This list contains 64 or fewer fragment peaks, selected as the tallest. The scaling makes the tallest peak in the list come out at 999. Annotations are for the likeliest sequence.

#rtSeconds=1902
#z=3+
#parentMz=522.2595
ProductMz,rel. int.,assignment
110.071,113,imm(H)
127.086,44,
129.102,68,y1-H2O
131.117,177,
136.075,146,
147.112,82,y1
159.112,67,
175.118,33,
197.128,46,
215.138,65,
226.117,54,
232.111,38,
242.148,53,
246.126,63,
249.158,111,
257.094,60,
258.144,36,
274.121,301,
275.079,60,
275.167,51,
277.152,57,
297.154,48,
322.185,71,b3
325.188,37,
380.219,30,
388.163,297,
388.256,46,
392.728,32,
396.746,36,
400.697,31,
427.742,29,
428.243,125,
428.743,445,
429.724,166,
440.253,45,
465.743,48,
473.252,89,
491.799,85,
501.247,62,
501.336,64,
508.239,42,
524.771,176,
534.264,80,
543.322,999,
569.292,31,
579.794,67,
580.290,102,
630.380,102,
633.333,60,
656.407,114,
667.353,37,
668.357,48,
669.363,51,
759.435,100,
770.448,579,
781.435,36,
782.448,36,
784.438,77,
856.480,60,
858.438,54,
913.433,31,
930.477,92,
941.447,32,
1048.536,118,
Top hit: HALDFIHHFNEGK - 0.45
Precursor neutral mass: 1563.757 Da
Apparently also in the isolation window: LC[Carbamidomethyl]NIPLASR (2+), giving 175.118 [y1], 274.121 [b2], 388.163 [b3], 501.247 [b4], 543.322 [y5], 656.407 [y6], 770.448 [y7], 930.477 [y8]

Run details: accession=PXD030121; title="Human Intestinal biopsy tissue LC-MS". In terms of species, the sample is from Homo sapiens. Recorded for this sample: material: colon biopsy tissue; clinical group: severe ulcerative colitis; treatment: none (no infliximab history). Protease: trypsin. Peptides were fragmented with HCD and the spectra were recorded on Orbitrap Exploris 480.